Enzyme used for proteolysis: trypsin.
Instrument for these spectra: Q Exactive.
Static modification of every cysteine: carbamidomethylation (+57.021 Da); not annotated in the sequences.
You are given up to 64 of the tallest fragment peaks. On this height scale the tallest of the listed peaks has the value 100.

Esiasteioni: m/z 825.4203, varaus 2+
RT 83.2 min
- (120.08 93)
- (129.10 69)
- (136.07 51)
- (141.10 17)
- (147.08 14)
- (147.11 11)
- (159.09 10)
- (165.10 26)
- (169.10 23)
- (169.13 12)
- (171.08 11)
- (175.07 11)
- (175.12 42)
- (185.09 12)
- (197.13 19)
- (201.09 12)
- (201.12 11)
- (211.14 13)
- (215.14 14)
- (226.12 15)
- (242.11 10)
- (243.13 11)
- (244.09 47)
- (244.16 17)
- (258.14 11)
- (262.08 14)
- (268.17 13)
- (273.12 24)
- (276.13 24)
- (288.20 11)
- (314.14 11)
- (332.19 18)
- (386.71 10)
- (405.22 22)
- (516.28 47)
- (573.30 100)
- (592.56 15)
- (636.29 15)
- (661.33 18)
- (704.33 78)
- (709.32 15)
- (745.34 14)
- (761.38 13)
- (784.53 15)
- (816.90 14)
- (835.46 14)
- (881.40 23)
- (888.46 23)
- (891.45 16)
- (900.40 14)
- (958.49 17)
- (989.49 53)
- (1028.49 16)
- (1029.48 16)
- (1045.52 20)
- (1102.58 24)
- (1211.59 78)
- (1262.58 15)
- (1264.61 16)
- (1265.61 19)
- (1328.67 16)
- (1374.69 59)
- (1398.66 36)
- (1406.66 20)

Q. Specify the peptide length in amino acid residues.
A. It contains 17 residues.

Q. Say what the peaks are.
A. 147.11 = y1, 332.19 = y4, 516.28 = y6, 573.30 = y7, 704.33 = y8, 888.46 = y10, 989.49 = y11, 1102.58 = y12, 1374.69 = y15, 276.13 = b2, 661.33 = b6, 129.10 = y1-H2O, 258.14 = y3-NH3, 745.34 = b7-NH3, 816.90 = parent-NH3²⁺, 242.11 = int GPS, 273.12 = int QSG, 120.08 = F immonium

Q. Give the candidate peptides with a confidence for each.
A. FQSGQLTAIMGPSGAGK
Match probability: 99%
Could also be: n/a

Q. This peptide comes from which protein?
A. ABCG1 (MEDL_22375, A0A8S3RJC9), residues 83 to 99; number of other genes with the same peptide: 1.

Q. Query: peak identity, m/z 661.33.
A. At m/z 661.33: b6, corresponding to the first 6 residues (FQSGQL), charge 1+.

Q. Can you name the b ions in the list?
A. b2 and b6.

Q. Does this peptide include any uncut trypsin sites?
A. None were missed.